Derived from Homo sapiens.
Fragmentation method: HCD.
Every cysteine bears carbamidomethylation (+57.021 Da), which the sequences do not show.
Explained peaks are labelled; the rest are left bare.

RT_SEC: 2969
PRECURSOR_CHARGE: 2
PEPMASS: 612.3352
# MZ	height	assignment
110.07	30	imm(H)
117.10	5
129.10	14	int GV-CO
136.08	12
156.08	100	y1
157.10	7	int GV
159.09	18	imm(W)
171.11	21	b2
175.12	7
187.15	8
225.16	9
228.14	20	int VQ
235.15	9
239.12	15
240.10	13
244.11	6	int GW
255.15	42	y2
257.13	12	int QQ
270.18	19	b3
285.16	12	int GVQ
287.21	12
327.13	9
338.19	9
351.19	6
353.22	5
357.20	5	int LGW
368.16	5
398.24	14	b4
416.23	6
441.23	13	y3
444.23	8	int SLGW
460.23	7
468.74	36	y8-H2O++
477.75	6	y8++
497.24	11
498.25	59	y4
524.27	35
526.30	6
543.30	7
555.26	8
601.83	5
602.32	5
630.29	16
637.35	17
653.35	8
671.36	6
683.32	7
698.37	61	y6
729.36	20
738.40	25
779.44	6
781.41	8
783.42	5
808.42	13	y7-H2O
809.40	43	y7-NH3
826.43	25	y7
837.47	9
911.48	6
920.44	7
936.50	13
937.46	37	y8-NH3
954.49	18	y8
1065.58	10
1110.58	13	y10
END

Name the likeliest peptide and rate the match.
LGVQQSLGWVH (99%)

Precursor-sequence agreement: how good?
Using the theoretical m/z of 612.3302, one obtains an error of +8.2 ppm.

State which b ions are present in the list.
b2, b3 and b4.

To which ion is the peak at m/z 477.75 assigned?
The identity of the m/z 477.75 peak is y8++: the last 8 residues (QQSLGWVH), charge 2+.

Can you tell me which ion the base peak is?
The peak at m/z 156.08 comes from y1, that is, the last residue (H), charge 1+.